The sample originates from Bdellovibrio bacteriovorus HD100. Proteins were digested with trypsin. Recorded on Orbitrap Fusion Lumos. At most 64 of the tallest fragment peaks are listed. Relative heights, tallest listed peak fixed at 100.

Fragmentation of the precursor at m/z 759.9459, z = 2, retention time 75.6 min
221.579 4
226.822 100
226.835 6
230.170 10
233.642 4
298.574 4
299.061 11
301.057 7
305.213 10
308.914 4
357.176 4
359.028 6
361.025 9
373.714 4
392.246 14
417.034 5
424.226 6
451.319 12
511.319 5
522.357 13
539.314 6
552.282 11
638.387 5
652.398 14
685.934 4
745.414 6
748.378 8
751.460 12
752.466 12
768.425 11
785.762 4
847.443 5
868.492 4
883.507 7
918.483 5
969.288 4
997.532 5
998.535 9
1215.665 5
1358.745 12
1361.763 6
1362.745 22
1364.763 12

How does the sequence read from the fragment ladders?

In neutral form, the 2+ precursor at m/z 759.9459 has a mass of 1517.877 Da.

y-ion ladder, read starting at the C-terminus, from H2O plus a proton (19.018):
y1 451.319: +432.301 = K(+304.21)
y2 522.357: +71.038 = A
y4 768.425: +246.068 = a gap (could be D + M, in either order)
Last y ion to MH+: 750.46 = a stretch that the mass alone does not identify

With a proton (1.007) as the starting point, the b ladder from the N-terminus reads:
b1 392.246: +391.239 = S with the terminal +304.21
b2 539.314: +147.068 = F
b3 652.398: +113.084 = L/I
b4 751.460: +99.062 = V
b6 997.532: +246.072 = a gap (could be D + M, in either order)
Step from the final b ion to the whole peptide (MH+ - H2O): 503.34 = a gap (could be A + K(+304.21), in either order)

Together the steps give (+304.21)-SFLV<246.072>AK(+304.21), with each open stretch written as its mass. L stands for leucine or isoleucine, which have the same mass.

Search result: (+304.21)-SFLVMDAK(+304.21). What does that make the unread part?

246.072 Da is MD, whose residues add up to 246.067.
Peptide mass: 1517.877 Da (calculated).

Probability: 99%
What each peak is: 451.319 y1+ +K(+304.21), 522.357 y2+ +A, 768.425 y4+ +MD, 392.246 b1+ +(+304.21)-S, 539.314 b2+ +F, 652.398 b3+ +L, 751.460 b4+ +V, 997.532 b6+ +MD, 511.319 a2+, 305.213 cleaved tag